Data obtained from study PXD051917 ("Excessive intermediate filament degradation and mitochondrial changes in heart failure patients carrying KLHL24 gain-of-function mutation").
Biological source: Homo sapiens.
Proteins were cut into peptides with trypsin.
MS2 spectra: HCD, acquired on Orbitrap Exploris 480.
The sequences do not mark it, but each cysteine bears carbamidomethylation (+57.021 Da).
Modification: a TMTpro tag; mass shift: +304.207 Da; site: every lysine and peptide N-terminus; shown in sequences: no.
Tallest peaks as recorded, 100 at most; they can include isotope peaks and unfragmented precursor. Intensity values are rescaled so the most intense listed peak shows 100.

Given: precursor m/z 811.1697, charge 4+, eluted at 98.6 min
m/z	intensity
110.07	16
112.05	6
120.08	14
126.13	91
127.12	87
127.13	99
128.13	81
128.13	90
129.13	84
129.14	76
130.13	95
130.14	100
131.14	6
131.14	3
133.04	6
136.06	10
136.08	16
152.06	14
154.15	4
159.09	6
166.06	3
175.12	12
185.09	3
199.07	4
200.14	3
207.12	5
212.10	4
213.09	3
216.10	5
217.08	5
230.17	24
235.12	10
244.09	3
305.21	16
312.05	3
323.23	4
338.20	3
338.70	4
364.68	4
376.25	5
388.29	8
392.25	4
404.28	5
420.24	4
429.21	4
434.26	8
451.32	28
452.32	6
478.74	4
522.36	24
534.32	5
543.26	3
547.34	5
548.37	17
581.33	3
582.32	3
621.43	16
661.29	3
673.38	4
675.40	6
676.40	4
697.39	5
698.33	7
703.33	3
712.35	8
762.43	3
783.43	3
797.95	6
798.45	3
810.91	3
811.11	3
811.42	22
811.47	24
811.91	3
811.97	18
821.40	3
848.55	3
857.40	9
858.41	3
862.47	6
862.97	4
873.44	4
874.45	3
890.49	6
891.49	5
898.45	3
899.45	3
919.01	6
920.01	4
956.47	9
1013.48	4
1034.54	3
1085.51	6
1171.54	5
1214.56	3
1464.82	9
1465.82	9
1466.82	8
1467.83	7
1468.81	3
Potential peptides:
#1 DYEVSDSAPHLEGLAEFQENVRK [99%]
Mods: only the fixed ones
Elemental formula: C130[13C]14H223N33[15N]4O47
Monoisotopic mass: 3240.6548 Da
Precursor error: -1.6 ppm
Matched intensity: 67%
Protein: Kinetochore protein Spc25 (SPC25, Q9HBM1)
Measured neutral mass: 3240.650 Da
Annotation: {"110.07": "imm. H", "120.08": "imm. F", "126.13": "reporter", "127.12": "reporter", "127.13": "reporter", "128.13": "reporter", "128.13": "reporter", "129.13": "reporter", "129.14": "reporter", "130.13": "reporter", "130.14": "reporter", "131.14": "reporter", "131.14": "reporter", "136.08": "imm. Y", "305.21": "whole tag", "392.25": "a1", "420.24": "b1", "451.32": "y1", "452.32": "y1 iso1", "703.33": "b10²⁺", "712.35": "b3", "797.95": "y11²⁺", "798.45": "y11²⁺ iso1", "862.47": "y12²⁺", "862.97": "y12²⁺ iso1", "898.45": "b5", "899.45": "b5 iso1", "919.01": "y13²⁺", "1013.48": "b6", "1171.54": "b8"}